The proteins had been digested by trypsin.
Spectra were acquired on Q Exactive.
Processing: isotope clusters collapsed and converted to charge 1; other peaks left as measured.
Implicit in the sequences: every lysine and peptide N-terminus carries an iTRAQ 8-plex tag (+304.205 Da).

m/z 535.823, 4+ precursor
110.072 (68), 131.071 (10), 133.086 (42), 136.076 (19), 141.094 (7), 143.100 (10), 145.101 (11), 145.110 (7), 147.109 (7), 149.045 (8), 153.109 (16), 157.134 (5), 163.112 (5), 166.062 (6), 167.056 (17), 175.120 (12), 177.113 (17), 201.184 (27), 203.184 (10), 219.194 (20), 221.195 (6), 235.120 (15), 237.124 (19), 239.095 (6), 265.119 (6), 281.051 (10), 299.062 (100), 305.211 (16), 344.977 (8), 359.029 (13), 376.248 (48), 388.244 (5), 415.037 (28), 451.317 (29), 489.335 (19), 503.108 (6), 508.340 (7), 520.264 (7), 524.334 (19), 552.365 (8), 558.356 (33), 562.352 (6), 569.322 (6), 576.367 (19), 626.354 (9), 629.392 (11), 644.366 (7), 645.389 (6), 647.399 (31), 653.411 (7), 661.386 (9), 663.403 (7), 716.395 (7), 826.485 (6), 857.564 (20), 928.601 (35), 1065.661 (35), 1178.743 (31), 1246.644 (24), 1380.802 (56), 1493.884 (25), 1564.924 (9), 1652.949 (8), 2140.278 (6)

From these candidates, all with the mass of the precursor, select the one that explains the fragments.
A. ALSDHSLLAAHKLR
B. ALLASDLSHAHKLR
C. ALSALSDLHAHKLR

Which one? C, ALSALSDLHAHKLR.

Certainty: firm
Peak labels: H immonium (110.07); y(1) (175.12); whole tag (305.21); b(1) (376.25); b(2) (489.34); b(3)-H2O (558.36); b(3) (576.37); b(4)-H2O (629.39); b(4) (647.40); y(12) 2+ (826.49); y(4) (857.56); y(5) (928.60); y(6) (1065.66); y(7) (1178.74); y(9) (1380.80); y(10) (1493.88); y(11) (1564.92); p (2140.28)